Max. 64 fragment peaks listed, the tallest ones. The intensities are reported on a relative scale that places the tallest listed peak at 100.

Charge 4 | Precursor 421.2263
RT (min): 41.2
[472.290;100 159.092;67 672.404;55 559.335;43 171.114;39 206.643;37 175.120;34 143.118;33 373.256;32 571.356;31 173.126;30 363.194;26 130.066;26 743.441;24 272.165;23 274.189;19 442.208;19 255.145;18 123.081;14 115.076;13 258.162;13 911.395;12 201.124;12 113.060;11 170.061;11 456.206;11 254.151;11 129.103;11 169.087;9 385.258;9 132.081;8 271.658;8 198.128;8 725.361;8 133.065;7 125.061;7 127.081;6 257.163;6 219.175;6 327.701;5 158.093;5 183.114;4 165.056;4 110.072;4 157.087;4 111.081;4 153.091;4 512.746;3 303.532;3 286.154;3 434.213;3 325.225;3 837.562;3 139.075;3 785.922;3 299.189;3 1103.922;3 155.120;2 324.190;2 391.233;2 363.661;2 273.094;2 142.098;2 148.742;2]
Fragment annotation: 175.12 [y1], 274.19 [y2], 373.26 [y3], 559.34 [y4], 257.16 [b3], 911.40 [b8], 456.21 [b8^2], 512.75 [b9^2], 158.09 [y1-NH3], 271.66 [y4-NH3^2], 110.07 [imm(H)], 159.09 [imm(W)]
Peptide candidates:
- KGAEHSDWLVWVVR: 0.99
PTMs: none
Molecular formula: C78H116N22O20
Observed mass: 1680.876 Da
Order not shown by the fragments: K1-A3, E4-W8

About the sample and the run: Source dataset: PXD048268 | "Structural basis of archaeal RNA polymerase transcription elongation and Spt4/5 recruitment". This one is from Pyrococcus furiosus. Sample details: material: His-tag affinity eluate from cell lysate; genotype: His-tagged rpoD (RNA polymerase subunit D); treatment: pulldown bait: His-tagged RNA polymerase; time: 12 hours growth; medium: half-strength SME with yeast extract, peptone, pyruvate; setting: 95 °C, anaerobic. enzyme=trypsin. Which instrument? Q Exactive HF.